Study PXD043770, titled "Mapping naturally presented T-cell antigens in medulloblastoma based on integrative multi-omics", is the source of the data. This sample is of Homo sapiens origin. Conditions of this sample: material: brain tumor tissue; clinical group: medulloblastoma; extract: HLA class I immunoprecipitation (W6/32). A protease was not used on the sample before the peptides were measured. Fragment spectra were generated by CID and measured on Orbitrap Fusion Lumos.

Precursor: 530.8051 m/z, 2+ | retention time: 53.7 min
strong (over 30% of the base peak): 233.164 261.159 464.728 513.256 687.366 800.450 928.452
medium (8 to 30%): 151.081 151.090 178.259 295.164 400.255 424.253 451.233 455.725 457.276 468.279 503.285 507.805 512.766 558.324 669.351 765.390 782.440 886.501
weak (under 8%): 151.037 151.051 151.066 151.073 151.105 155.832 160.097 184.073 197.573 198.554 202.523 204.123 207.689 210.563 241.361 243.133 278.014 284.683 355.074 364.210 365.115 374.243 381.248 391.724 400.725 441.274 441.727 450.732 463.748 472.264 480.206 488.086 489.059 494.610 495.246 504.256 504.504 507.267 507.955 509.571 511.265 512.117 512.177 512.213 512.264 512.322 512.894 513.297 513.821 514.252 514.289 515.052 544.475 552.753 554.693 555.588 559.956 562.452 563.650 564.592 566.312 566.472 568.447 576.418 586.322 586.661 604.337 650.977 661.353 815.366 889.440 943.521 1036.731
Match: FLIETGPKGV (0.99)
Formula: C50H81N11O14
Theoretical neutral mass: 1059.5964 Da
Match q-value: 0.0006
Protein match: Tensin-2 (TNS2, Q63HR2)
Location: 1202-1211
Species: Homo sapiens
Measured neutral mass: 1059.596 Da
Order not fixed by the main ion series: F1-L2, P7-K8
Peak labels:
y4	400.255
y5 +G	457.276
y6 +T	558.324
y7 +E	687.366
y8 +I	800.450
y8²⁺	400.725
b2 +FL	261.159
b3 +I	374.243
b4 +E	503.285
b5 +T	604.337
b6 +G	661.353
b8 +PK	886.501
b9 +G	943.521
b9²⁺	472.264
y7-H2O	669.351
y8-H2O	782.440
y8-H2O²⁺	391.724
b5-H2O	586.322
b9-NH3²⁺	463.748
a2	233.164
internal IE	243.133